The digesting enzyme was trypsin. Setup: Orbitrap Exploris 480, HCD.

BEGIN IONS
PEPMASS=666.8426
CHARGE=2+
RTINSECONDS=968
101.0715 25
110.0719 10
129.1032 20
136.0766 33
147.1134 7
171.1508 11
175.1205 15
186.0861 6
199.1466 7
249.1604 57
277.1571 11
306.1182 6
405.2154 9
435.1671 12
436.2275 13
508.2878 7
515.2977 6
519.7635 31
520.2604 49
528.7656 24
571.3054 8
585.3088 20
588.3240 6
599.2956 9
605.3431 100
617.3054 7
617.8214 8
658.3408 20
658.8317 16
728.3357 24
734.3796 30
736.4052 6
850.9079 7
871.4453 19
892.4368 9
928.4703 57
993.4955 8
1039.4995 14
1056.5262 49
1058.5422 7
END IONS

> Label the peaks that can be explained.
y1 = 175.12, y4 = 508.29, y5 = 605.34, y6 = 734.38, y7 = 871.45, y7++ = 436.23, y8 = 928.47, y9 = 1056.53, y9++ = 528.77, y10++ = 585.31, b2 = 277.16, b3 = 405.22, b5 = 599.30, b6 = 728.34, y5-NH3 = 588.32, y9-NH3 = 1039.50, y9-H2O++ = 519.76, y9-NH3++ = 520.26, a2 = 249.16, internal QG = 186.09, imm. Q = 101.07, imm. H = 110.07, imm. Y = 136.08

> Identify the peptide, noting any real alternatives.
YIQGHEPGLYR
P(correct): 99%
Competing matches: none